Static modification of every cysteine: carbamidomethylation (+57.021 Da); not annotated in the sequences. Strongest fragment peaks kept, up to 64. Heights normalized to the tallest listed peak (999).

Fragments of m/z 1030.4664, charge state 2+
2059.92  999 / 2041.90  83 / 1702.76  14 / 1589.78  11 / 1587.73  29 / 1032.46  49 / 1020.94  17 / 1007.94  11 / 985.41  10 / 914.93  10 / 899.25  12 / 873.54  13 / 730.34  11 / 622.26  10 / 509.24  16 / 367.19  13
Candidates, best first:
* EDLDEAFKDDRFPDYGK (confidence 0.60)
Precursor neutral mass: 2058.918 Da
Annotation: {"y(3)": 367.19, "y(13)": 1587.73, "y(14)": 1702.76, "prec": 2059.92}

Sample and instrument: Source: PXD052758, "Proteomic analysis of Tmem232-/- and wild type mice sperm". The specimen is from Mus musculus. The sample: material: sperm from caudal epididymis; time: 8 weeks old; multiplexed genotypes: Tmem232 knockout and wild type. The sample was digested using trypsin. Analysis was carried out on timsTOF Pro. Note that fragments of known charge are reported as if singly charged.